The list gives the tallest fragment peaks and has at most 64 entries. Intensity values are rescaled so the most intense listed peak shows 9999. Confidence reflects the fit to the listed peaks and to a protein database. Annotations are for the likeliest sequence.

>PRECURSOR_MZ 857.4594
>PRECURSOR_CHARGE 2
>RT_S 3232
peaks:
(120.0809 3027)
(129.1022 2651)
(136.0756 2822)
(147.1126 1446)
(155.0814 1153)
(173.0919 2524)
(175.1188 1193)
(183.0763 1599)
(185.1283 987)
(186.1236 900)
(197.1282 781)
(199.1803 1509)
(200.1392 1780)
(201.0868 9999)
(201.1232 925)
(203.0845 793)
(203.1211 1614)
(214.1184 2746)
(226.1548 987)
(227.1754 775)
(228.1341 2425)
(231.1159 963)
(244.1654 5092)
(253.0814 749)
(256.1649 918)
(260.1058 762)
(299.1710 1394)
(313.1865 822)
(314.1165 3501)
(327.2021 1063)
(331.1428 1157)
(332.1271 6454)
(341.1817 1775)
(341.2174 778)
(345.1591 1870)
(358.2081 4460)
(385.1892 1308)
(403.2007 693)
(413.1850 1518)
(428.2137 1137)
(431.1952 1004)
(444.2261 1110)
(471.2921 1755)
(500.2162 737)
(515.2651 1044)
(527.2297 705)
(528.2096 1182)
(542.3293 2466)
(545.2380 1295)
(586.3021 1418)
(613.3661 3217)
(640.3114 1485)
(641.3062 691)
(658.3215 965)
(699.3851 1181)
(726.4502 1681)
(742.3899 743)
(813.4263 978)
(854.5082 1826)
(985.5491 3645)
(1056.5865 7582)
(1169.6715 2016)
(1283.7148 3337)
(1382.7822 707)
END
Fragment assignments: y1 at 147.1126, y2 at 244.1654, y3 at 358.2081, y4 at 471.2921, y5 at 542.3293, y6 at 613.3661, y7 at 726.4502, y8 at 854.5082, y9 at 985.5491, y10 at 1056.5865, y11 at 1169.6715, y12 at 1283.7148, y13 at 1382.7822, b2 at 201.0868, b3 at 332.1271, b4 at 431.1952, b5 at 545.2380, b6 at 658.3215, y1-18 at 129.1022, y2-18 at 226.1548, y3-17 at 341.1817, b2-18 at 183.0763, b3-18 at 314.1165, b4-18 at 413.1850, b5-18 at 527.2297, b5-17 at 528.2096, b6-18 at 640.3114, a2 at 173.0919, a4 at 403.2007, internal-IA at 185.1283, internal-VN-28 at 186.1236, internal-NI-28 at 200.1392, internal-AM at 203.0845, internal-MV-28 at 203.1211, internal-VN at 214.1184, internal-NI at 228.1341, internal-MV at 231.1159, internal-IAA at 256.1649, internal-MQ at 260.1058, internal-NIA at 299.1710, internal-QIA at 313.1865, internal-VNI at 327.2021, internal-AMQ at 331.1428, internal-MVN at 345.1591, internal-IAMQ at 444.2261
Top candidate: EAMVNIAMQIAALNPK (confidence 0.99)
Modifications: none
Formula: C74H128N20O22S2
Calculated monoisotopic mass: 1712.8953 Da
Precursor mass error: +5.2 ppm
Cleavages seen: 14 of 15
Source protein: Elongation factor Ts (tsf, C7GBS4)
Organism: Roseburia intestinalis
Order not fixed by the main ion series: E1-A2

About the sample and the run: The sample under study is from Roseburia intestinalis L1-82. Conditions of this sample: strain: L1-82; genome: PRJNA30005; medium: YCFA with 0.5% glucose; time: mid-exponential phase. The proteins were cleaved with trypsin. Acquisition: HCD on Q Exactive.